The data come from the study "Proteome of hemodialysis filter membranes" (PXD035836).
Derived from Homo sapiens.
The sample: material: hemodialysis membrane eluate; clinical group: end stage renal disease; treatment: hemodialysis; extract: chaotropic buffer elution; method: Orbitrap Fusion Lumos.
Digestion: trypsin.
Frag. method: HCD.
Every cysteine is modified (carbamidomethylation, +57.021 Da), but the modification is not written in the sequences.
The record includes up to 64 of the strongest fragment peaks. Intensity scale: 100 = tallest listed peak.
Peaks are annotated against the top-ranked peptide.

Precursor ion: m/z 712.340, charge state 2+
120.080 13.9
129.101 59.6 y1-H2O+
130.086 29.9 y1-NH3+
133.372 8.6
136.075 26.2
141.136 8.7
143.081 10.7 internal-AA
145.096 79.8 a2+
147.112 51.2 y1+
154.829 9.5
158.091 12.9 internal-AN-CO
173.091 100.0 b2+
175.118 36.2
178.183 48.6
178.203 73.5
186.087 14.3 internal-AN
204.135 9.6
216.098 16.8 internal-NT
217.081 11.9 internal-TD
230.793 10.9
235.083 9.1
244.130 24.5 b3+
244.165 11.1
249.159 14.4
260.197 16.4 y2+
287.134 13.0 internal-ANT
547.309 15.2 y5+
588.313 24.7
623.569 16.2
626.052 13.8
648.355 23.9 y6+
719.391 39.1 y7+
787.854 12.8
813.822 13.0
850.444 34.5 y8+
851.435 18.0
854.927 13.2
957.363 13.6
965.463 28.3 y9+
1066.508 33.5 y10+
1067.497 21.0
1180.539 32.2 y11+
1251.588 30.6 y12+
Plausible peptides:
1. TAANTDMATSEALK 99%
Theoretical neutral mass: 1422.6661 Da; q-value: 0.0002; Taxon: Homo sapiens; Precursor neutral mass: 1422.665 Da; Termini: one end was not made by the enzyme